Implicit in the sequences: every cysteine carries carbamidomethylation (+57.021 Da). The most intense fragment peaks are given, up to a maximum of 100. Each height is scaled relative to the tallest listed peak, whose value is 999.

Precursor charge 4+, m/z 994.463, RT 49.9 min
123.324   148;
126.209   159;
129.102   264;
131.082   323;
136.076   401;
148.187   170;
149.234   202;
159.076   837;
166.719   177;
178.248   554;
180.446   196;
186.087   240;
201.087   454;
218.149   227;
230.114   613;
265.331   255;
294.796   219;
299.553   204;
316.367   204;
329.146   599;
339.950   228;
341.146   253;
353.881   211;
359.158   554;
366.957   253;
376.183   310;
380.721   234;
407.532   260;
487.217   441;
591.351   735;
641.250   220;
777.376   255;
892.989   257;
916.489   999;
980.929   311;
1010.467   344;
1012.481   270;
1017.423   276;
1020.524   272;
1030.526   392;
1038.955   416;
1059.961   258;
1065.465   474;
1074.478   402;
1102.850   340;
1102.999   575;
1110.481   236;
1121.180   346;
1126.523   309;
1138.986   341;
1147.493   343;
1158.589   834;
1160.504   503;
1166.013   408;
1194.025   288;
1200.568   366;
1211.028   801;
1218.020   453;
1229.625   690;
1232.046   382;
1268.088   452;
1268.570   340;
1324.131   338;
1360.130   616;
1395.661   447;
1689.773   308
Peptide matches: {"SAAEQIANGNTEAALLTDGEYYNPTLAGANPNNPYLAK with a calcium ion in place of two protons (+37.947 Da); the site is not settled": "40%"}
Annotation: 129.10: y1-H2O; 131.08: a2; 136.08: immonium Y; 159.08: b2; 186.09: internal-AN; 201.09: internal-AE; 218.15: y2; 230.11: b3; 329.15: internal-AEQ; 341.15: b4-H2O; 359.16: b4; 487.22: b5; 591.35: y5; 916.49: y8; 1030.53: y9; 1065.47: y19-H2O 2+; 1074.48: y19 2+; 1103.00: y20 2+; 1158.59: y11; 1160.50: y21 2+; 1211.03: y22 2+; 1229.63: y12; 1324.13: y24 2+

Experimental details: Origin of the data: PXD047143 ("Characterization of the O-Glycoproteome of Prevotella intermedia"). The biological source of the sample is Prevotella intermedia ATCC 25611 = DSM 20706. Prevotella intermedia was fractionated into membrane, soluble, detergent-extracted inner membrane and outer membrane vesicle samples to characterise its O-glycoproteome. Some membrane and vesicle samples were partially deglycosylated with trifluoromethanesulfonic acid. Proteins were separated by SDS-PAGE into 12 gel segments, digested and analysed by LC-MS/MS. Conditions of this sample: strain: ATCC 25611. Peptides were produced with trypsin as the protease. Tandem mass spectra were obtained on Orbitrap Fusion Lumos.